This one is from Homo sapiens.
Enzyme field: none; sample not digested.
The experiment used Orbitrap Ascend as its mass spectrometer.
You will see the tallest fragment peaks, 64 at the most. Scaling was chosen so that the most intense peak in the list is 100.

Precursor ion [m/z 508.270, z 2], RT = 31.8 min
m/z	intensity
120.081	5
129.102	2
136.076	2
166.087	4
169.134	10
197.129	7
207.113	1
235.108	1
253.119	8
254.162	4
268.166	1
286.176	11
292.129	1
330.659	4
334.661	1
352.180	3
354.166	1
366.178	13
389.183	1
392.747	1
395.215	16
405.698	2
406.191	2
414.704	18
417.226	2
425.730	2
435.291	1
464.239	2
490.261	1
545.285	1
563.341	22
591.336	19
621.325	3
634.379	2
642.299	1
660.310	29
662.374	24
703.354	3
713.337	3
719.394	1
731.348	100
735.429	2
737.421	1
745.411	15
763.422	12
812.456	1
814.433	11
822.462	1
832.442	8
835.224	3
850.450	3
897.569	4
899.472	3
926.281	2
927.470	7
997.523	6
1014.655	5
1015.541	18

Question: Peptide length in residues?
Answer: 9 residues in total.

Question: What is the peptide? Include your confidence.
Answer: RTHPVATSF (0.99)

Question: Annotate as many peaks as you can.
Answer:
b(6): 662.374
a(5): 563.341
b(5): 591.336
b(3): 395.215
b(7)-18: 745.411
b(7): 763.422
b(8)-18: 832.442
y(2): 253.119
imm F: 120.081
y(1): 166.087
y(6): 621.325
b(8): 850.450
b(8)^2+: 425.730
a(6): 634.379
a(7): 735.429
internal-PVA: 268.166
y(2)-18: 235.108
a(8): 822.462
y(3): 354.166
Probable second peptide in the scan: RPYQDAPVA, 2+, precursor 508.76. Ions: b(2) 254.162, y(3) 286.176, b(3) 417.226, b(4) 545.285, b(5) 660.310, b(6) 731.348, b(8) 927.470